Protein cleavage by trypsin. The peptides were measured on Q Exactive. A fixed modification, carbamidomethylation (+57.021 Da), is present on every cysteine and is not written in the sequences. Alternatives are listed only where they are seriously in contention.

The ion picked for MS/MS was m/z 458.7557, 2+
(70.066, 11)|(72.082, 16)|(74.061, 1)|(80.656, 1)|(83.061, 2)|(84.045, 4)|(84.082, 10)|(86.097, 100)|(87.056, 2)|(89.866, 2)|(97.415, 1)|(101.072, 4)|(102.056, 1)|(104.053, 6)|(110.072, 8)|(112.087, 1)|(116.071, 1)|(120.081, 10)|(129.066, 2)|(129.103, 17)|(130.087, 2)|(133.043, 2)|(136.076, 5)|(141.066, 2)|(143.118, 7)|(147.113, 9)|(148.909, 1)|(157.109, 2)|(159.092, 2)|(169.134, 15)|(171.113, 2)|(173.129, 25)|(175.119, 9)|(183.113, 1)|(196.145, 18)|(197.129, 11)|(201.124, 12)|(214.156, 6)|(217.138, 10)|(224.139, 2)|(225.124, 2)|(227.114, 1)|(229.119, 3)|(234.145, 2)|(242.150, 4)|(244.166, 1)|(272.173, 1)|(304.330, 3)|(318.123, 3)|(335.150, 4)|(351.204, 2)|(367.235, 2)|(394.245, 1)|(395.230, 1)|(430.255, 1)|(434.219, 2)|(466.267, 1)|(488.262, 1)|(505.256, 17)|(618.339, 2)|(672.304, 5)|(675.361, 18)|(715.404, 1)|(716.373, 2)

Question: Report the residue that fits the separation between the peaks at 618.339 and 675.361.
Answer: Taking the difference yields 57.022, in agreement with glycine (G), residue mass 57.021.

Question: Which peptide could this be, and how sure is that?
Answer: QLGLAVCR, probability 99%

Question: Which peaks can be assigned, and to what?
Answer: 175.119 [y1], 335.150 [y2], 434.219 [y3], 505.256 [y4], 618.339 [y5], 675.361 [y6], 242.150 [b2], 157.109 [y1-18], 318.123 [y2-17], 224.139 [b2-18], 225.124 [b2-17], 394.245 [b4-18], 395.230 [b4-17], 466.267 [b5-17], 101.072 [a1], 214.156 [a2], 143.118 [internal-LG-28], 171.113 [internal-LG], 72.082 [immonium V], 84.045 [immonium Q-17], 86.097 [immonium L/I], 112.087 [immonium R-17], 133.043 [immonium C(cam)]

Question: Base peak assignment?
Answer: Peak m/z 86.097 -> immonium L/I: the immonium ion of leucine or isoleucine.

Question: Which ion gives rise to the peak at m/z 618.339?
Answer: The ion y5 gives the peak at m/z 618.339; it corresponds to the last 5 residues (LAVCR), charge 1+.